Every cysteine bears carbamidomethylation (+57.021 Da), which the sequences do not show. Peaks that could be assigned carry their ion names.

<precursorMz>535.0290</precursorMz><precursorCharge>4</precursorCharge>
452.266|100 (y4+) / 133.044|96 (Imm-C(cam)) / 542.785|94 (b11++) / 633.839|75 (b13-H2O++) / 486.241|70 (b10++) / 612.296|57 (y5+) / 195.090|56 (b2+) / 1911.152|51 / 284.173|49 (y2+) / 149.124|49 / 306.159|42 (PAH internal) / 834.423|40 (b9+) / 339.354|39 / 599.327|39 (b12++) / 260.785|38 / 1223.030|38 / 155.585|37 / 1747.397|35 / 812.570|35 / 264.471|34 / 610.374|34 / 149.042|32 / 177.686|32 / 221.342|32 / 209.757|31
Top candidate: GHGPLTEAAHLLSQICPAHK [90%]
PTMs: only the fixed ones
Calculated mass: 2136.0898 Da
Mass error: -1.4 ppm
Explained intensity: 58%
Species: Trichoplusia ni
Observed mass: 2136.087 Da
Order not fixed by the main ion series: G1-H2, G3-A9, S13-I15, P17-A18, H19-K20

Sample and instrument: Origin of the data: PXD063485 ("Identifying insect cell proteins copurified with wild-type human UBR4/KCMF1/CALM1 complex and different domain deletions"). The sample is from Trichoplusia ni. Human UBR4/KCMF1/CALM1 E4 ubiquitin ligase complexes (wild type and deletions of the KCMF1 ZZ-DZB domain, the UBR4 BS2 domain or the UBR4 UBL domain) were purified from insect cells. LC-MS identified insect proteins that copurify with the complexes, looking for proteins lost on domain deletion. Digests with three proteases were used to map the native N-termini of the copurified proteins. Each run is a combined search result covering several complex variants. Sample conditions: strain: High Five cells; material: purified recombinant human UBR4/KCMF1/CALM1 complex with copurified insect proteins; extract: HisTrap affinity and size-exclusion purification. Digested with trypsin. Instrument: Orbitrap Exploris 480; fragmentation: HCD.